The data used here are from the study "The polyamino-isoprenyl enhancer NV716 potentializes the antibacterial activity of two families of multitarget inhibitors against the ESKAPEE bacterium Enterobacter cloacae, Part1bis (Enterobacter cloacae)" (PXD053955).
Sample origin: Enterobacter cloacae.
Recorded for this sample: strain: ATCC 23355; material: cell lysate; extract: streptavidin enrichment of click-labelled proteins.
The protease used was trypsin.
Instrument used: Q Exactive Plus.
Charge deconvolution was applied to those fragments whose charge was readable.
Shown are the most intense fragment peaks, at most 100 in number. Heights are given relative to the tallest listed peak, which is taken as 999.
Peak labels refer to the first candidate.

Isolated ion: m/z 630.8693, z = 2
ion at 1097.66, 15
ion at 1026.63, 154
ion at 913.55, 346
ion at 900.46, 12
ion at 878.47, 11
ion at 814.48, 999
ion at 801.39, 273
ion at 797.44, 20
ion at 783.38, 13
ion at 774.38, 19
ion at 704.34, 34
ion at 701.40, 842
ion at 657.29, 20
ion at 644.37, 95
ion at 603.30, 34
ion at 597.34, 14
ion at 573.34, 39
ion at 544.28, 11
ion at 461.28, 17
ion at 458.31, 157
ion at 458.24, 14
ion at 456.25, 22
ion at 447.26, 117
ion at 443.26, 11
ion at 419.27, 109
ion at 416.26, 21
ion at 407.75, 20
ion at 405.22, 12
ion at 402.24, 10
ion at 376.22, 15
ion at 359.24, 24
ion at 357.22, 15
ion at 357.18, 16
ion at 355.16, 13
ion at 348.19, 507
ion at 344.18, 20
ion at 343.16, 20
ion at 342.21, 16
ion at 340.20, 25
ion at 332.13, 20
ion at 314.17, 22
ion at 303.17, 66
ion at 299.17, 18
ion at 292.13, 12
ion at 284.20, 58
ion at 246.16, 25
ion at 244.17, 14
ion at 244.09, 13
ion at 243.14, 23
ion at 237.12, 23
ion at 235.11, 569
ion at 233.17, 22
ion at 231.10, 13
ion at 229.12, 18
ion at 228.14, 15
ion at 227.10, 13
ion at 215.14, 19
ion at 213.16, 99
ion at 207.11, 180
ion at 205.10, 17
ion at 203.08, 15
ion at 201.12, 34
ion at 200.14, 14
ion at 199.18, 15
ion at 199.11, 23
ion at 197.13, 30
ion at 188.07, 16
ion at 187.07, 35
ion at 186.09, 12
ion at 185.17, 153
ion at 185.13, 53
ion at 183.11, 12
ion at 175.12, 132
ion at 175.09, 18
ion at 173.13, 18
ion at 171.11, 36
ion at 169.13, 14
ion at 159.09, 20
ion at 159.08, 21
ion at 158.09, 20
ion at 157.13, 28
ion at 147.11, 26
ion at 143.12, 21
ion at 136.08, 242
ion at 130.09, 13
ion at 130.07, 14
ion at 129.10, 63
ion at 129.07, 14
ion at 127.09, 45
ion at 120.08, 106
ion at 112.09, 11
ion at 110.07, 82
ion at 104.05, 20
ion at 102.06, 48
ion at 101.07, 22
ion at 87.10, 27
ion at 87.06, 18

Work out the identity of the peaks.
175.12: y1+ +R, 246.16: y2+ +A, 359.24: y3+ +L, 458.31: y4+ +V, 573.34: y5+ +D, 644.37: y6+ +A, 701.40: y7+ +G, 814.48: y8+ +I, 407.75: y8++, 913.55: y9+ +V, 1026.63: y10+ +L, 235.11: b2+ +YA, 348.19: b3+ +L, 447.26: b4+ +V, 158.09: y1-NH3+, 342.21: y3-NH3+, 207.11: a2+, 419.27: a4+, 101.07: int(GA-CO), 129.07: int(GA), 143.12: int(IG-CO), 157.13: int(AL-CO), 159.08: int(AD-CO), 171.11: int(IG), 185.13: int(AL), 185.17: int(LV-CO), 187.07: int(AD), 213.16: int(LV), 244.09: int(GAD), 284.20: int(ALV), 343.16: int(GADV), 357.18: int(IGAD), 112.09: imm R-NH3, 136.08: imm Y

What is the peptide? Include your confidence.
YALVIGADVLAR (0.99)

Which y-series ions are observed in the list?
y1, y2, y3, y4, y5, y6, y7, y8, y9 and y10.

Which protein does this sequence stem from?
Beta-ketoacyl-[acyl-carrier-protein] synthase III (fabH, A0ABD0BL16), residues 133 to 144.

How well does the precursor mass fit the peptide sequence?
A theoretical m/z of 630.8692 puts the error at +0.2 ppm.